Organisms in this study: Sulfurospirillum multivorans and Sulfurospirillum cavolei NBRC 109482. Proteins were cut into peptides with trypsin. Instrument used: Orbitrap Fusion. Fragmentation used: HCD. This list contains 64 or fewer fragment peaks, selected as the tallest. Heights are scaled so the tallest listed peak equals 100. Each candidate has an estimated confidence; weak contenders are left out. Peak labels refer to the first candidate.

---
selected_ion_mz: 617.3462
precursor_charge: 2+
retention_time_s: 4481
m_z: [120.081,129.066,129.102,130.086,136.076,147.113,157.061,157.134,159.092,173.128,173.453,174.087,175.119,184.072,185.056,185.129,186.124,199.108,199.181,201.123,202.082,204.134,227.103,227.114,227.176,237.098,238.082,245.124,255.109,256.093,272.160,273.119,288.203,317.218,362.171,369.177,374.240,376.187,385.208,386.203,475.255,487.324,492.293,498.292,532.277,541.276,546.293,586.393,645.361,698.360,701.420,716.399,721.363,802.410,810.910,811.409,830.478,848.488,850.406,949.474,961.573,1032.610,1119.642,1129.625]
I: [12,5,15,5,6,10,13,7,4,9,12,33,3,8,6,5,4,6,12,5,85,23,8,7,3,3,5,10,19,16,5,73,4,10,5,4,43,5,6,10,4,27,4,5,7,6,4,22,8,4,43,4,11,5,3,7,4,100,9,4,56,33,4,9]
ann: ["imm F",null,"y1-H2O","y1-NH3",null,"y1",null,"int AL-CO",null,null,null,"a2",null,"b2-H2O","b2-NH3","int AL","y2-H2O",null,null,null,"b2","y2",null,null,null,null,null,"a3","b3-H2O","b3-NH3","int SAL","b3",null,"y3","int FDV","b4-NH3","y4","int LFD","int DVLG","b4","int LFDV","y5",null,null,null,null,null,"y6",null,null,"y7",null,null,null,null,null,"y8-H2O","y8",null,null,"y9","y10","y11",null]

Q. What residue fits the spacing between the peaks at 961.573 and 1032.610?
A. Subtraction gives 71.037, which matches the residue mass of alanine (A) (71.037).

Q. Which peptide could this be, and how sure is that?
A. NSALFDVLGLGK (high)

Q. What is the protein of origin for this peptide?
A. Glutamate synthase [NADPH] large chain (gltB, A0AA86DZ09, Sulfurospirillum multivorans), residues 727 to 738.

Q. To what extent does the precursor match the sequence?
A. The theoretical m/z is 617.3455, which gives an error of +1.1 ppm.

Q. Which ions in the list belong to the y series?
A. y1, y2, y3, y4, y5, y6, y7, y8, y9, y10 and y11.